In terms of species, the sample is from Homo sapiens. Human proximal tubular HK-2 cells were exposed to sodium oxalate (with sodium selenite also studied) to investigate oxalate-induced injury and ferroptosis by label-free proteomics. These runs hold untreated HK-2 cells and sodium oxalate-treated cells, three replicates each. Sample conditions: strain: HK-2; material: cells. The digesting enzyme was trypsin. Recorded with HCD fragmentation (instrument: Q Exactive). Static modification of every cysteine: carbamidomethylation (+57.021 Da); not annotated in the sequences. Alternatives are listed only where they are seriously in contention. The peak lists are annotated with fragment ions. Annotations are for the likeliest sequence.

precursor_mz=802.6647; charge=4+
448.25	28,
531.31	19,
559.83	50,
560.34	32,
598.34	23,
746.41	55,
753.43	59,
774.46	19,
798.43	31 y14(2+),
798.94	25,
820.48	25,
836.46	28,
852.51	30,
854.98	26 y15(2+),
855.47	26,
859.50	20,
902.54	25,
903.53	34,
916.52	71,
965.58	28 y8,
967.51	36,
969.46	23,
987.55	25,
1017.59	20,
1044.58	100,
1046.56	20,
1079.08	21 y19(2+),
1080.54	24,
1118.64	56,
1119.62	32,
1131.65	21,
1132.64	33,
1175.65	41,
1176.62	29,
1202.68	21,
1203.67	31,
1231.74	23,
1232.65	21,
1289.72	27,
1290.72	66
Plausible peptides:
1. QFGMMQSQIGYDILAEDTITALLHNNRK, probability 0.60
2. something unlisted, probability 0.40
Neutral mass: 3206.630 Da